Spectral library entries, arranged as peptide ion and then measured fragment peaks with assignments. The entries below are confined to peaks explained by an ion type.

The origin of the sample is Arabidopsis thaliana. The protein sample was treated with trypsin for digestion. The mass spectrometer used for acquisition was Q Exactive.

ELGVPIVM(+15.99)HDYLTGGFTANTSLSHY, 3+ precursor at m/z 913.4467
300.159	161	b3
319.139	104	y2
406.174	106	y3
457.250	24	int(PIVM(+15.99))
519.260	40	y4
594.306	39	int(PIVM(+15.99)H)
606.289	65	y5
707.343	90	y6
709.338	71	int(PIVM(+15.99)HD)
821.389	120	y7
892.418	159	y8
942.432	49	y17²⁺
975.453	34	y9-H2O
983.958	18	y18-CH4SO²⁺
993.465	161	y9
1015.952	65	y18²⁺
1033.492	39	y19-CH4SO²⁺
1065.498	62	y19²⁺
1089.529	30	b10-H2O
1138.556	469	y21-CH4SO²⁺
1140.524	51	y10
1161.549	231	y21-H2O²⁺
1170.556	999	y21²⁺
1197.558	123	y11
1236.561	49	y12-H2O
1248.600	110	y23²⁺
1254.579	317	y12
1337.609	63	y13-H2O
1355.629	350	y13
1365.675	58	b12-H2O
1468.707	123	y14
1631.777	229	y15
1746.798	253	y16
1883.867	240	y17
Confidence in the match: very strong, 98%